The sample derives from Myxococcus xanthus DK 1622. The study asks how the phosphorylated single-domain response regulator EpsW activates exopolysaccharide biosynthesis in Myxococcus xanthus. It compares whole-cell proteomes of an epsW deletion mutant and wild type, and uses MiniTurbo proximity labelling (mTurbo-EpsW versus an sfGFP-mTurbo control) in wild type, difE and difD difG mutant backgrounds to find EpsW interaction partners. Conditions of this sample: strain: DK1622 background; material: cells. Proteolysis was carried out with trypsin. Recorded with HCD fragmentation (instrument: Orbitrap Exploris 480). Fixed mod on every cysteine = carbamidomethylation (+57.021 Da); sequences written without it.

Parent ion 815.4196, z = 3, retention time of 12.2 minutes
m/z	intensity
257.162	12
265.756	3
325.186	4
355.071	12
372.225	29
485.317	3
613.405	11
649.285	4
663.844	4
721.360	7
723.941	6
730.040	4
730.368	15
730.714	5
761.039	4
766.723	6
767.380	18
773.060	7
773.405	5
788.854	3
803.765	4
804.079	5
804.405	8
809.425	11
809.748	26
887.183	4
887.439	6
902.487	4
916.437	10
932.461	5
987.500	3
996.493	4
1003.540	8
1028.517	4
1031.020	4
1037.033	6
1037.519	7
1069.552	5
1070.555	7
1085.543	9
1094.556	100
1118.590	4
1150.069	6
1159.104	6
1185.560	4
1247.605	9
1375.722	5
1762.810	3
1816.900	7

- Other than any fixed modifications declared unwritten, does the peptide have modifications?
  No, none to report.

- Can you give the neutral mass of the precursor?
  2443.237 Da, found by subtracting 1.00728 from the m/z and multiplying the difference by 3.

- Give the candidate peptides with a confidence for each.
  #1 KQPVQTCNLKEDTSSDIKPGAK (0.99)

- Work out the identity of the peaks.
    257.162 b2
  325.186 int QPV
  372.225 y4
  613.405 y6
  663.844 b11++
  721.360 b12++
  730.040 y20+++
  809.425 precursor-H2O+++
  809.748 precursor-NH3+++
  902.487 y9
  916.437 b16++
  932.461 y17++
  987.500 y18-H2O++
  996.493 y18++
  1003.540 y10
  1028.517 b18-NH3++
  1037.033 b18++
  1037.519 y19-NH3++
  1069.552 b9
  1070.555 b9 13C
  1085.543 b19++
  1094.556 y20++
  1118.590 y11
  1150.069 y21-NH3++
  1247.605 y12
  1375.722 y13